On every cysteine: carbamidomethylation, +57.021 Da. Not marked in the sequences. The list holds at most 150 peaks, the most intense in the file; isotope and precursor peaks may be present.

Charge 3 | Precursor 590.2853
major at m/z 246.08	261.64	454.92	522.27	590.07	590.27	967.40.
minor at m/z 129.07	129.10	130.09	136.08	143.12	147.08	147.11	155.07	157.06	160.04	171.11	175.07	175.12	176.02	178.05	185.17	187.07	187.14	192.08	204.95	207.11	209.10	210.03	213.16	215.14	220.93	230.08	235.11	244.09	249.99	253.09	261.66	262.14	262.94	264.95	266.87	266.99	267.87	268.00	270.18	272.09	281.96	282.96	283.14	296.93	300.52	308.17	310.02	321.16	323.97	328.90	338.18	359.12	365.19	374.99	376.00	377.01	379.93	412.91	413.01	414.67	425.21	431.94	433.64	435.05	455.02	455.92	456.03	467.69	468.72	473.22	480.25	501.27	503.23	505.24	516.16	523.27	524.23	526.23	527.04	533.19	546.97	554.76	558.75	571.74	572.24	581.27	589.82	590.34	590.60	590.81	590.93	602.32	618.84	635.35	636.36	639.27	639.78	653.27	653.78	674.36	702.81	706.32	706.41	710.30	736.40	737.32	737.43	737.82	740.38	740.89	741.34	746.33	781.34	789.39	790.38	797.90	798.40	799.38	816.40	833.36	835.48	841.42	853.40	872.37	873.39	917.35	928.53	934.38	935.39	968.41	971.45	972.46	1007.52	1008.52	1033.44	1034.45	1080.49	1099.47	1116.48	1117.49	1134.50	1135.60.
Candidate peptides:
1. SSDNETKGDVTLPSYR - confident
Mods: none; Elemental formula: C73H117N21O30; Monoisotopic mass: 1767.8275 Da; Mass error: +3.7 ppm; Bond coverage: 12 of 15; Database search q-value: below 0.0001; Measured neutral mass: 1767.834 Da; Residues the ladder does not order: N4-E5, T6-K7, G8-D9
Peak assignments:
522.27 y4
261.64 y4(2+)
523.27 y4+i
736.40 y6
635.35 y5
147.08 a2
1007.52 y9
797.90 y14(2+)
175.12 y1
1116.48 b11-H2O
425.21 y3
175.07 b2
934.38 b9
505.24 y4-NH3
1033.44 b10
1134.50 b11
187.14 TL-CO internal
798.40 y14(2+)+i
740.38 y13(2+)
1008.52 y9+i
1117.49 b11-H2O+i
835.48 y7
136.08 imm Y
272.09 b3-H2O
674.36 y12-H2O(2+)
917.35 b9-NH3
338.18 y2
230.08 DN internal
262.14 y4(2+)+i
467.69 b9(2+)
618.84 y11(2+)
359.12 DNE internal
215.14 TL internal
533.19 b5
244.09 NE internal
157.06 b2-H2O
1034.45 b10+i
558.75 b11-H2O(2+)
789.39 y14-NH3(2+)
321.16 y2-NH3
636.36 y5+i
516.16 b5-NH3
935.39 b9+i
740.89 y13(2+)+i
841.42 y15(2+)
Probable co-eluting peptide: VLGEAGESMMR (2+), giving b2 213.16, b3 270.18, y4 524.23, y5 653.27, y6 710.30, y7 781.34, y9 967.40, y10 1080.49

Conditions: Peptides were generated by digestion with trypsin. Instrument | Q Exactive.